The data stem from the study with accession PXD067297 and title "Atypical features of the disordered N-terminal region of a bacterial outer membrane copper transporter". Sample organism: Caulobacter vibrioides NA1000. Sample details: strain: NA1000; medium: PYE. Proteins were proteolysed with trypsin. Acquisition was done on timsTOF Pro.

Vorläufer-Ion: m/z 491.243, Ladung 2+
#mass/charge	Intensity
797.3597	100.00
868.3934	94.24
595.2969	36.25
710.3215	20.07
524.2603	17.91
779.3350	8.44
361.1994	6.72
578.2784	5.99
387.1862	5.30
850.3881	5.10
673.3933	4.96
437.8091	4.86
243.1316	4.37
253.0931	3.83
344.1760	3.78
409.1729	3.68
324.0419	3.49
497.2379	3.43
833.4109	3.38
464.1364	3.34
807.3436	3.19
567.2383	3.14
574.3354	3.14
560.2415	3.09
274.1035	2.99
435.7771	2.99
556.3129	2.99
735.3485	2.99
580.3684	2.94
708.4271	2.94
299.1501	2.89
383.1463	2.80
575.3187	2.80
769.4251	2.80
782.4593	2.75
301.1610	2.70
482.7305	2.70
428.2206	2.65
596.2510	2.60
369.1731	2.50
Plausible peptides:
1. IASDAYWR: 99%
Modifications: none; Formula: C45H64N12O13; Monoisotopic mass: 980.4716 Da; Explained intensity: 74%; Cleavages seen: 6 of 7; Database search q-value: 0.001; Protein's organism: Caulobacter vibrioides; Cleavage: one end was not made by the enzyme; Order not fixed by the main ion series: W7-R8
Labelled peaks: 274.1035 internal ASD; 361.1994 y2; 369.1731 b4-H2O; 387.1862 b4; 482.7305 precursor-NH3²⁺; 524.2603 y3; 595.2969 y4; 710.3215 y5; 797.3597 y6; 850.3881 y7-H2O; 868.3934 y7